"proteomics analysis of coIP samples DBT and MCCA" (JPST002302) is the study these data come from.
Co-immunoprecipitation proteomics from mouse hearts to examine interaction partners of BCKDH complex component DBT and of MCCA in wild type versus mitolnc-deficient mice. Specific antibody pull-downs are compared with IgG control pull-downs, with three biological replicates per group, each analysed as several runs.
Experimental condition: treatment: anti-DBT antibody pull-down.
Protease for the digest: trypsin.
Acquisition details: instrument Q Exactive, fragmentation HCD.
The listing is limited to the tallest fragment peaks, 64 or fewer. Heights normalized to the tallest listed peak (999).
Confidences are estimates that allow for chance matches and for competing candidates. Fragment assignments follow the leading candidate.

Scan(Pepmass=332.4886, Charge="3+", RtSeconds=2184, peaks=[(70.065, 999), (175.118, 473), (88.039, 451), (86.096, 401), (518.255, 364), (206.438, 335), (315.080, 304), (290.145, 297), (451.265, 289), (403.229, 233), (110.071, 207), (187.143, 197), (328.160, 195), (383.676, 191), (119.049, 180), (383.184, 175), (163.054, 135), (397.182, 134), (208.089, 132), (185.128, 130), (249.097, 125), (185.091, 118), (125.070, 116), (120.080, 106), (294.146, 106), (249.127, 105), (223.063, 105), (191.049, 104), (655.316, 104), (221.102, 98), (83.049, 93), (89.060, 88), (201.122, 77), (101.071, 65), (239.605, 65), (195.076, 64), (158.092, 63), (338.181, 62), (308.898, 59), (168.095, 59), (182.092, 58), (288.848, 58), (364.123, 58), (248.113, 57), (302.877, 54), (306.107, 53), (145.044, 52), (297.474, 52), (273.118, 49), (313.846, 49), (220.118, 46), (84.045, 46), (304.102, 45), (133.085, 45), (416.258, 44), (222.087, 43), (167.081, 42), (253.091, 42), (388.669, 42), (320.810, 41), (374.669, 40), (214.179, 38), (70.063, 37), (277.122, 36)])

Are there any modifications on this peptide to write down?
None to report.

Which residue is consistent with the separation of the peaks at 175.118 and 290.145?
The spacing of 115.027 matches aspartate (D), whose residue mass is 115.027.

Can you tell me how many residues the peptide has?
Length: 8 residues.

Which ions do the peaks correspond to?
m/z 175.118: y1
m/z 290.145: y2
m/z 403.229: y3
m/z 518.255: y4
m/z 655.316: y5
m/z 328.160: y5^2
m/z 294.146: y7^3
m/z 239.605: b4^2
m/z 158.092: y1-17
m/z 273.118: y2-17
m/z 383.184: y6-18^2
m/z 383.676: y6-17^2
m/z 195.076: b2-18
m/z 88.039: a1
m/z 185.091: a2
m/z 253.091: internal-HD
m/z 70.065: imm P
m/z 84.045: imm Q-17
m/z 86.096: imm L/I
m/z 101.071: imm Q
m/z 110.071: imm H

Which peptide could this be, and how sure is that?
DPQHDLDR
Chance of being right: 99%